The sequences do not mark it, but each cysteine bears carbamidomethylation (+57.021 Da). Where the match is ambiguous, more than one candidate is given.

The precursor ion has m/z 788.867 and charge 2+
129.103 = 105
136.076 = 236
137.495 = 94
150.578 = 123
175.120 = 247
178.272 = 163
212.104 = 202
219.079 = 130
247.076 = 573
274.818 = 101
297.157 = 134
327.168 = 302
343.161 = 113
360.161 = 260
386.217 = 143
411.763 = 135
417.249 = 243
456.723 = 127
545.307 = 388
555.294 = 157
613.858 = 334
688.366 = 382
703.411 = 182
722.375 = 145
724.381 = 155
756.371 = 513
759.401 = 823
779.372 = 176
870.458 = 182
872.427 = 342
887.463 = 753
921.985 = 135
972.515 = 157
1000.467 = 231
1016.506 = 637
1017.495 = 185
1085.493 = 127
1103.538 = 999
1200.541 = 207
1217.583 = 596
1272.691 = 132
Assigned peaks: y1 (175.12) | a2 (219.08) | b2 (247.08) | int(DLN) (343.16) | b3 (360.16) | y3 (417.25) | y4 (545.31) | y5 (688.37) | y6 (759.40) | y7 (887.46) | y8 (1016.51) | y9 (1103.54) | y10 (1217.58)
Interpretation: MDLNSEQAE[Methyl]QLER, 90%
PTMs: methylation on E9
Elemental formula: C63H105N19O26S
Theoretical neutral mass: 1575.7199 Da
Share of listed intensity explained: 54%
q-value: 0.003
Source protein: Protein FAM98B (FAM98B, Q52LJ0)
Residues: 197-209
Organism: Homo sapiens
Neutral mass: 1575.719 Da
Residues whose order the peaks leave open: M1-D2, L11-E12

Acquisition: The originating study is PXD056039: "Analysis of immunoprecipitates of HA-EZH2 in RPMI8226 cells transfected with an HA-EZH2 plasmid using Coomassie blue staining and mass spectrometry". Sampled organism(s): Homo sapiens. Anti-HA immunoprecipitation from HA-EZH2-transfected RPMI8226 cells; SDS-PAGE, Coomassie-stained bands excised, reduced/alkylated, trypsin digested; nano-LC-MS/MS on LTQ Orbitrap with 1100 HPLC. Recorded for this sample: strain: RPMI8226; material: myeloma cell line immunoprecipitate; genotype: transfected with HA-EZH2 plasmid; treatment: anti-HA immunoprecipitation (bait HA-EZH2); extract: anti-HA immunoprecipitate, SDS-PAGE gel band, trypsin digest. The peptides come from proteins digested with trypsin. Note that the data were acquired on LTQ Orbitrap with HCD fragmentation.